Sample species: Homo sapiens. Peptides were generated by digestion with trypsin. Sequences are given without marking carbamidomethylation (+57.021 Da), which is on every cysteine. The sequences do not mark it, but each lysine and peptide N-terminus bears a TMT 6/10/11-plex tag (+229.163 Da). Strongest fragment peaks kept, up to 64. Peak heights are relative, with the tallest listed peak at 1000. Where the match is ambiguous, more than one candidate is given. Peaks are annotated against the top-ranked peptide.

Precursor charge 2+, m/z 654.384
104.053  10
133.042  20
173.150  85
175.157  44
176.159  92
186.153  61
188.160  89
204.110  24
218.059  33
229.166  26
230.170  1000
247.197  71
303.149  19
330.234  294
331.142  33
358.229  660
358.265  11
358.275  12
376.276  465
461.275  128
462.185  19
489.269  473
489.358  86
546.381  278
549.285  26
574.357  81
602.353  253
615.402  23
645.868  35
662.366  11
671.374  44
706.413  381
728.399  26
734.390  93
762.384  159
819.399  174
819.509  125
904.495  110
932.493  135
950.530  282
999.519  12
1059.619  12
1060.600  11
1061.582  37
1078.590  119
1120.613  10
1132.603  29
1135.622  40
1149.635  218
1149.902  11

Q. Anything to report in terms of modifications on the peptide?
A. None.

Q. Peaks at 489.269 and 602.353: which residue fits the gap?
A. A residue mass of 113.084, that of leucine or isoleucine (L/I), matches the observed gap of 113.084.

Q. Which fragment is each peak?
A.
  376.276 y(1)
  489.358 y(2)
  546.381 y(3)
  706.413 y(4)
  950.530 y(6)
  358.229 b(1)
  489.269 b(2)
  602.353 b(3)
  762.384 b(4)
  819.399 b(5)
  932.493 b(6)
  358.265 y(1)-H2O
  330.234 a(1)
  461.275 a(2)
  574.357 a(3)
  734.390 a(4)
  904.495 a(6)
  645.868 precursor-NH3++
  218.059 internal CG
  331.142 internal LCG
  462.185 internal MLCG
  104.053 immonium M
  133.042 immonium C(cam)
  230.170 tag ion

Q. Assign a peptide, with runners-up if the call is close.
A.
- QMLCGIK - very strong

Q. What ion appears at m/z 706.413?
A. m/z: 706.413 | Ion: y(4) | Description: the last 4 residues (CGIK), charge 1+

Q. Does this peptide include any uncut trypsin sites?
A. Missed sites: 0.